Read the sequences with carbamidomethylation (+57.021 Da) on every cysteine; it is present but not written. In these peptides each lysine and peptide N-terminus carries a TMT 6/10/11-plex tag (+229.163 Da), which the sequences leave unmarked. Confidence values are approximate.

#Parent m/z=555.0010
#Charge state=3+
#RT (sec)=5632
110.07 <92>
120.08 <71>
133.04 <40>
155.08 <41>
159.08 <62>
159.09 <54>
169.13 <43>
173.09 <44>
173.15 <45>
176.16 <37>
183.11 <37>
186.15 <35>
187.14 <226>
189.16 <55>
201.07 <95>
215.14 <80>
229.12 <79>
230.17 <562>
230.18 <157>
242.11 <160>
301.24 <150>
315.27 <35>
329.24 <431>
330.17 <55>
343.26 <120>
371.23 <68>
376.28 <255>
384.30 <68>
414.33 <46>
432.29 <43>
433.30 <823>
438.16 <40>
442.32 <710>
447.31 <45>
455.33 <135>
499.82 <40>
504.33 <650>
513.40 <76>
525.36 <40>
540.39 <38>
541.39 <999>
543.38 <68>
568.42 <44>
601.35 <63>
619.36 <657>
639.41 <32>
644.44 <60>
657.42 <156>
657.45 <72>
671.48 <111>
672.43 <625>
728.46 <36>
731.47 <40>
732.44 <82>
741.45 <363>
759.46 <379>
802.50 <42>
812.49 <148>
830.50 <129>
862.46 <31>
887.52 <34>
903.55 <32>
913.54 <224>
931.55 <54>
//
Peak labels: y1 376.28 | y2 433.30 | y3 504.33 | y4 619.36 | y5 732.44 | b1 329.24 | b2 442.32 | b3 541.39 | b4 672.43 | b5 759.46 | b6 830.50 | b7 931.55 | y4-H2O 601.35 | b5-H2O 741.45 | b6-H2O 812.49 | b7-H2O 913.54 | a1 301.24 | a2 414.33 | a3 513.40 | a4 644.44 | a5 731.47 | a6 802.50 | a7 903.55 | internal AT-H2O 155.08 | internal SA 159.08 | internal AT 173.09 | internal TL-CO 187.14 | internal TL 215.14 | internal LD 229.12 | internal TLD 330.17 | whole tag 230.17
Top hit: VIVMSATLDAGK 0.99
Mods: only the fixed ones; Formula: C68[13C]8H133N15[15N]2O21S; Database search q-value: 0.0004; Taxon: Homo sapiens; Precursor neutral mass: 1661.981 Da; Order not fixed by the main ion series: none

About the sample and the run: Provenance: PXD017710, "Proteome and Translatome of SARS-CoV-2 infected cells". Organism of origin: Homo sapiens. Sample details: run type: fraction series; material: cells; fraction: 7. The peptides result from digestion with trypsin. Which instrument and fragmentation? Q Exactive HF and HCD.